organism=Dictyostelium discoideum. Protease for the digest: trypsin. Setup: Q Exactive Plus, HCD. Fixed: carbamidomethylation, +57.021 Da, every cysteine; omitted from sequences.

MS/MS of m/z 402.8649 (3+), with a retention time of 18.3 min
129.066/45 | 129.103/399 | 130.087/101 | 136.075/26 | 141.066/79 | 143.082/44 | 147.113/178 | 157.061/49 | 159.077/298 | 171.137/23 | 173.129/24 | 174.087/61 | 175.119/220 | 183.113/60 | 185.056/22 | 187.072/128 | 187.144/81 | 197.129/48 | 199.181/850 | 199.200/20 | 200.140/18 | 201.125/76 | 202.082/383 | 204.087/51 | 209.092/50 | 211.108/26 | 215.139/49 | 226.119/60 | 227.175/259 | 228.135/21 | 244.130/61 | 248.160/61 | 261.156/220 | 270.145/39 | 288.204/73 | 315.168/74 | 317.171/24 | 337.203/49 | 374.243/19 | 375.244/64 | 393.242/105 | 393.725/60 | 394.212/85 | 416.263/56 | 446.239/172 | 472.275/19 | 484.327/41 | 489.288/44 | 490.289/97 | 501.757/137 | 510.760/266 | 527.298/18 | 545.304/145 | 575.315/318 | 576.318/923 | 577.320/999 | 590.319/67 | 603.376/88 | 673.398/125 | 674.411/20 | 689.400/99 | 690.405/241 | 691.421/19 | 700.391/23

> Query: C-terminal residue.
R = arginine.

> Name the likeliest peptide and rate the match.
DAESMKEQIR (confidence 99%)

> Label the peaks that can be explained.
a2 159.077; y8(2+) 510.760; y1 175.119; y7(2+) 446.239; y4 545.304; y8-H2O(2+) 501.757; b2 187.072; y5 673.398; y6-NH3(2+) 394.212; y2 288.204; y3 416.263; y5(2+) 337.203; y4-H2O 527.298

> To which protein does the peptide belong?
Guanine nucleotide-binding protein subunit beta (gpbA, P36408), residues 15 to 24.